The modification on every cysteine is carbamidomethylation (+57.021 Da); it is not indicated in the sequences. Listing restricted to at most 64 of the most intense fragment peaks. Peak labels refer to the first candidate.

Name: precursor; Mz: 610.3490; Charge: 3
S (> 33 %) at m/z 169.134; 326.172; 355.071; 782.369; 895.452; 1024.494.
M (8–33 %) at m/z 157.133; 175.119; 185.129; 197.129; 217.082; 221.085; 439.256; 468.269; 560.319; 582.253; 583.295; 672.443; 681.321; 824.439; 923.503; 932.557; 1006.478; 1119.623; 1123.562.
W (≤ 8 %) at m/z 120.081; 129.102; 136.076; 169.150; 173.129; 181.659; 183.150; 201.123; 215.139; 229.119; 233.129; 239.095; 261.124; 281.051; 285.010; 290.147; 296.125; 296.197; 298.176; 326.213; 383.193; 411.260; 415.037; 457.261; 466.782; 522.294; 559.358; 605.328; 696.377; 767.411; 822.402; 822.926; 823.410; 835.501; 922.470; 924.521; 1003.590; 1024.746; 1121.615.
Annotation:
| m/z | ion |
|---|---|
| 1119.623 | y11 |
| 824.439 | y8 |
| 157.133 | a2 |
| 175.119 | y1 |
| 560.319 | y11 2+ |
| 185.129 | b2 |
| 583.295 | y5 |
| 923.503 | y9 |
| 468.269 | y4 |
| 696.377 | y6 |
| 767.411 | y7 |
Peptide call: AIVESPLPVVGAIN[Deamidated]GHVR
Estimated confidence: 99%
Modified residues: deamidation on N14
Molecular formula: C82H137N23O24
Calculated mass: 1828.0207 Da
Intensity explained: 18%
Bonds covered: 9 of 17
Protein match: Probable enoyl-CoA hydratase EchA7 (Enoyl hydrase) (Unsaturated acyl-CoA hydratase) (Crotonase) (echA7, P71540)
Location: 97-114
Residues whose order the peaks leave open: A1-I2, V3-L7, P8-V9, G15-V17

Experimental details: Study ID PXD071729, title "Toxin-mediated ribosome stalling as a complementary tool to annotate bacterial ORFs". Biological source: Mycobacterium tuberculosis H37Rv. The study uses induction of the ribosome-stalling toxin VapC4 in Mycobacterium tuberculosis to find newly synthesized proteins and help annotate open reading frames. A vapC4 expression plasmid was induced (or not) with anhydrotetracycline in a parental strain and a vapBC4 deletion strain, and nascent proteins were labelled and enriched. The protease here was trypsin. Data acquired on Orbitrap Eclipse.